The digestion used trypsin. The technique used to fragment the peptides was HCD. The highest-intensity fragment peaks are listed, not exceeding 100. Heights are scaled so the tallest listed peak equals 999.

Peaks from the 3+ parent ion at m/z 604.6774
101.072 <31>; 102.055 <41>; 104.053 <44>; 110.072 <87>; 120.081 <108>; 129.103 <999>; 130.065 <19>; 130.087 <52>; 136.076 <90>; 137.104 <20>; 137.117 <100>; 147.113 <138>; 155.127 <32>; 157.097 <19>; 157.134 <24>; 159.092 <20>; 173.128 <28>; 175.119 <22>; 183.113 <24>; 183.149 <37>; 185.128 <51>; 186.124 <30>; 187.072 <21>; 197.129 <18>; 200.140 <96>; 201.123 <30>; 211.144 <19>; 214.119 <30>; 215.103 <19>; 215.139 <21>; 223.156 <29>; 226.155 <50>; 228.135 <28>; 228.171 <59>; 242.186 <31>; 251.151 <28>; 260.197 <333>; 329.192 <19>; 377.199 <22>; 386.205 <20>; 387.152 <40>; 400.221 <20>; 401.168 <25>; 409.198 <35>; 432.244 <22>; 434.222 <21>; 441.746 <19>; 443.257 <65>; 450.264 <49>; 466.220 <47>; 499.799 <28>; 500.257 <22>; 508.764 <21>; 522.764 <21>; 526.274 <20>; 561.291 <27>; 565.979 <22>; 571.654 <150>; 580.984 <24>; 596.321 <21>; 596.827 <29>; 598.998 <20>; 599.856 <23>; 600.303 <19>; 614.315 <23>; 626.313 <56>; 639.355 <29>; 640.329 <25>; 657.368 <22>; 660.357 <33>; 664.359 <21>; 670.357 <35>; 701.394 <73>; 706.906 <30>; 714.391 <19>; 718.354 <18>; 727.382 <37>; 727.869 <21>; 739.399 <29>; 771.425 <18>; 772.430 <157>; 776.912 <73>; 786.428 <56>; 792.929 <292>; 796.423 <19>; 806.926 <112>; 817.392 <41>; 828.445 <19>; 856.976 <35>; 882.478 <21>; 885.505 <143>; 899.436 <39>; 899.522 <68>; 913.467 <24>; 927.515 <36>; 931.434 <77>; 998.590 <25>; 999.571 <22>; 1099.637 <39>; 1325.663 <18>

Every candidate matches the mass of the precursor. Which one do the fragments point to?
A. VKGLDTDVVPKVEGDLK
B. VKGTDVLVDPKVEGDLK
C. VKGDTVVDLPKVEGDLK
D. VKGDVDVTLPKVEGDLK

Choice D (VKGDVDVTLPKVEGDLK). Count of matched b and y ions: 13 for A, 12 for B, 16 for C and 20 for D.

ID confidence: fairly confident
Also possible: VKGDVDISLPKVEGDLK (doubtful)
Interpreted peaks (top candidate):
mz,ion
147.113,y1
260.197,y2
432.244,y4
561.291,y5
660.357,y6
885.505,y8
443.257,y8^2
998.590,y9
499.799,y9^2
1099.637,y10
599.856,y11^2
657.368,y12^2
706.906,y13^2
792.929,y15^2
856.976,y16^2
571.654,y16^3
228.171,b2
400.221,b4
614.315,b6
927.515,b9
776.912,b15^2
129.103,y1-H2O
130.087,y1-NH3
242.186,y2-H2O
771.425,y7-NH3
211.144,b2-NH3
796.423,b8-H2O
899.522,a9
598.998,prec-NH3^3
387.152,int GDVD
401.168,int VEGD
626.313,int PKVEGD
102.055,imm. E